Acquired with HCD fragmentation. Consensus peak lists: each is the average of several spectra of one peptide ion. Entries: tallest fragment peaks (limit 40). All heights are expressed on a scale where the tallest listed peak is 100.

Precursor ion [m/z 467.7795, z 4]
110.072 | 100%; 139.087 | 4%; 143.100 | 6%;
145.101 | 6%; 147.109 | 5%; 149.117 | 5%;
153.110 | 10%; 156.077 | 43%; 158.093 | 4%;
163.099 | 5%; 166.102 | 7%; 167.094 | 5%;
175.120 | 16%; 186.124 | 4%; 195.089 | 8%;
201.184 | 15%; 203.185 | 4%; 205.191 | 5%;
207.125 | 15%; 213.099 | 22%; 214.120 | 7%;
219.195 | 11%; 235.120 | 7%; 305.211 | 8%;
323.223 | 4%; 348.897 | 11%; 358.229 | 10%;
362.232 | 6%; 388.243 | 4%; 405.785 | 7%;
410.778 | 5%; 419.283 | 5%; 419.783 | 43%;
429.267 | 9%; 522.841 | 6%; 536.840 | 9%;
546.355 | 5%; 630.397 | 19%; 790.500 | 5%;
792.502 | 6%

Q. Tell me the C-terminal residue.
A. It is histidine (H).

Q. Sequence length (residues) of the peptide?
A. Residues: 12.

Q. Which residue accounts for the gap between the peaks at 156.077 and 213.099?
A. Gap of 57.022 observed, consistent with residue mass 57.021 for glycine (G).

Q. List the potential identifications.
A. {"(itraq8)-TK(itraq8)PHVNVGTIGH": "99%"}

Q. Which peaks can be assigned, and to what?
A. 110.072 imm(H) | 156.077 y1 | 195.089 y2-H2O | 207.125 int(PH-CO) | 213.099 y2 | 214.120 y4++ | 235.120 int(PH) | 305.211 intact tag | 358.229 b4+++ | 410.778 b2-H2O++ | 419.783 b2++ | 429.267 b6+++ | 536.840 b4++

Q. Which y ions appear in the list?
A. y1, y2 and y4.

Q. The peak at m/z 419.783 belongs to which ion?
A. Peak at m/z 419.783, assigned b2++: the first 2 residues (TK), charge 2+.

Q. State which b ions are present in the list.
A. b2, b4 and b6.

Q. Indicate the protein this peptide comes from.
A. Elongation factor Tu 2 (tufB, P0CE48), residues 9 to 20 (not unique: other genes encoding it, 1).